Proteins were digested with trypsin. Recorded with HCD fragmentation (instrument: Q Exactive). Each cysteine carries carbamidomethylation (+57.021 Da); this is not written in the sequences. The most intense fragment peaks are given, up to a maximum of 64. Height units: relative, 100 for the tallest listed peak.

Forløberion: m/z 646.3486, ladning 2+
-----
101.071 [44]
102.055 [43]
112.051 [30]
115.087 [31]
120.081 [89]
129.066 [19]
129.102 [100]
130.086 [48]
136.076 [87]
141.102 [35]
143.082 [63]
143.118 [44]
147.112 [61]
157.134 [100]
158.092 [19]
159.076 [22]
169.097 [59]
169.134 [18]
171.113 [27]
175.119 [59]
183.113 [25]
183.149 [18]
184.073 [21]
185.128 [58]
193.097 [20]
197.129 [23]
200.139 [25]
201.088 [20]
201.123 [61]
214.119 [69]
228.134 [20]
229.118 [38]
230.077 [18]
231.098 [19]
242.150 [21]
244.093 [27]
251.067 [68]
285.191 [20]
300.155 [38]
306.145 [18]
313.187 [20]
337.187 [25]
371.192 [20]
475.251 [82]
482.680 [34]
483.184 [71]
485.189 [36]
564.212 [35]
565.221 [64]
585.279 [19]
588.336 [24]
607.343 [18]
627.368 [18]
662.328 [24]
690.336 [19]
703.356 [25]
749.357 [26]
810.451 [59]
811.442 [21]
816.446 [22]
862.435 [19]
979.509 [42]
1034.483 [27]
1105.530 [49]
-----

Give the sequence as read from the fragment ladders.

The 2+ precursor ion, m/z 646.3486, has neutral mass 1290.683 Da.

Series: y; read from: C-terminus; start: water plus a proton (19.018):
y1 147.112: +128.094 = K
y 475.251: +328.139 = a gap, not read here
y 588.336: +113.085 = L/I
y 703.356: +115.020 = D
y 816.446: +113.090 = L/I
y 979.509: +163.063 = Y
MH+ minus the last y ion: 312.18 = a gap, not read here

b series, read from the N-terminus, starting from a proton (1.007):
b2 143.082: +142.075 = a mass that would fit A + A
b3 214.119: +71.037 = A
b4 313.187: +99.068 = V

Sequence with mass gaps: <142.075>AVYLDL<328.139>K. Leu and Ile weigh the same, so both are written L.

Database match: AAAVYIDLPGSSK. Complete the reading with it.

142.075 = AA (calculated 142.074)
328.139 = PGSS (calculated 328.138)
Peptide mass: 1290.682 Da (calculated).

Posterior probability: 0.99
Peak labels:
* 115.09 = a2
* 129.10 = y1-H2O
* 130.09 = y1-NH3
* 136.08 = immonium Y
* 143.08 = b2
* 147.11 = y1
* 214.12 = b3
* 242.15 = internal AAV
* 285.19 = a4
* 313.19 = b4
* 475.25 = y5
* 588.34 = y6
* 703.36 = y7
* 816.45 = y8
* 979.51 = y9